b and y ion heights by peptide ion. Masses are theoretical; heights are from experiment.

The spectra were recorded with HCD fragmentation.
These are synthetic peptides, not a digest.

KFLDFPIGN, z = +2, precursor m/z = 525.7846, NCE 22
861.487 [100.0] "b7" / 190.082 [67.0] "y2" / 651.350 [43.0] "b5" /
400.219 [39.0] "y4" / 918.508 [37.0] "b8" / 133.061 [30.0] "y1" /
374.705 [16.0] "b6 2+" / 504.282 [16.0] "b4" / 547.287 [16.0] "y5" /
389.255 [9.0] "b3" / 748.403 [7.0] "b6" / 303.166 [5.0] "y3" /
662.314 [4.0] "y6" / 459.758 [3.0] "b8 2+" / 276.171 [2.0] "b2" /
431.247 [2.0] "b7 2+" / 775.398 [2.0] "y7"

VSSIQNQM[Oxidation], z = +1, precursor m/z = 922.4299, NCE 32
408.155 [100.0] "y3" / 274.140 [75.0] "b3" / 294.112 [62.0] "y2" /
187.108 [41.0] "b2" / 166.053 [32.0] "y1" / 536.213 [32.0] "y4" /
757.384 [18.0] "b7" / 387.224 [16.0] "b4" / 629.325 [12.0] "b6"

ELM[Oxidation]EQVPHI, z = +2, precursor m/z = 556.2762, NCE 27
366.214 [100.0] "y3" / 722.383 [47.0] "y6" / 435.213 [44.0] "y7 2+" /
465.282 [33.0] "y4" / 869.419 [32.0] "y7" / 269.161 [31.0] "y2" /
243.134 [19.0] "b2" / 593.341 [17.0] "y5" / 132.102 [11.0] "y1" /
491.755 [8.0] "y8 2+" / 390.169 [7.0] "b3"

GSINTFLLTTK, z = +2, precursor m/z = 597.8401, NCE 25
937.535 [100.0] "y8" / 823.492 [51.0] "y7" / 722.445 [44.0] "y6" /
349.208 [29.0] "y3" / 575.376 [25.0] "y5" / 462.292 [21.0] "y4" /
525.813 [18.0] "y9 2+" / 248.160 [11.0] "y2" / 258.145 [9.0] "b3" /
372.188 [9.0] "b4" / 473.235 [8.0] "b5" / 1050.619 [7.0] "y9" /
145.061 [6.0] "b2" / 147.113 [4.0] "y1" / 469.271 [3.0] "y8 2+" /
733.388 [3.0] "b7" / 846.472 [3.0] "b8" / 569.329 [2.0] "y10 2+" /
620.304 [2.0] "b6" / 947.520 [2.0] "b9"

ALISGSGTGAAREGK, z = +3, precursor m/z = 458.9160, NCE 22
595.810 [100.0] "y13 2+" / 539.268 [89.0] "y12 2+" / 495.752 [21.0] "y11 2+" /
185.128 [20.0] "b2" / 298.213 [4.0] "b3" / 467.241 [3.0] "y10 2+" /
204.134 [2.0] "y2" / 385.245 [2.0] "b4" / 423.725 [2.0] "y9 2+" /
652.352 [2.0] "y14 2+" / 688.374 [2.0] "y7"

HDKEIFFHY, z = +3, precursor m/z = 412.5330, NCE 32
319.140 [100.0] "y2" / 253.093 [62.0] "b2" / 613.277 [39.0] "y4" /
466.208 [32.0] "y3" / 255.619 [26.0] "b4 2+" / 510.231 [26.0] "b4" /
182.081 [23.0] "y1" / 381.188 [23.0] "b3" / 770.383 [10.0] "b6" /
312.161 [9.0] "b5 2+" / 726.361 [8.0] "y5" / 623.315 [7.0] "b5" /
307.142 [6.0] "y4 2+" / 527.759 [6.0] "b8 2+" / 917.452 [6.0] "b7" /
385.695 [4.0] "b6 2+" / 191.098 [3.0] "b3 2+" / 363.684 [3.0] "y5 2+" /
459.229 [2.0] "b7 2+" / 855.404 [2.0] "y6"

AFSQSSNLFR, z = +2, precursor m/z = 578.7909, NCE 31
938.469 [100.0] "y8" / 723.378 [97.0] "y6" / 219.113 [35.0] "b2" /
636.346 [31.0] "y5" / 851.437 [28.0] "y7" / 322.187 [14.0] "y2" /
175.119 [13.0] "y1" / 306.145 [8.0] "b3" / 549.314 [8.0] "y4" /
435.271 [6.0] "y3" / 469.738 [3.0] "y8 2+" / 543.272 [2.0] "y9 2+" /
835.394 [2.0] "b8" / 1085.537 [2.0] "y9" / 434.203 [1.0] "b4"

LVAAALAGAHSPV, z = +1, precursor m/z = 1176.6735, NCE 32
962.542 [100.0] "b11" / 875.510 [80.0] "b10" / 426.271 [75.0] "b5" /
439.230 [51.0] "y4" / 667.414 [50.0] "b8" / 738.451 [36.0] "b9" /
539.355 [32.0] "b6" / 638.326 [26.0] "y7" / 567.289 [24.0] "y6" /
215.139 [23.0] "y2" / 355.234 [23.0] "b4" / 284.197 [20.0] "b3" /
610.392 [16.0] "b7" / 302.171 [15.0] "y3" / 213.160 [12.0] "b2" /
751.410 [10.0] "y8"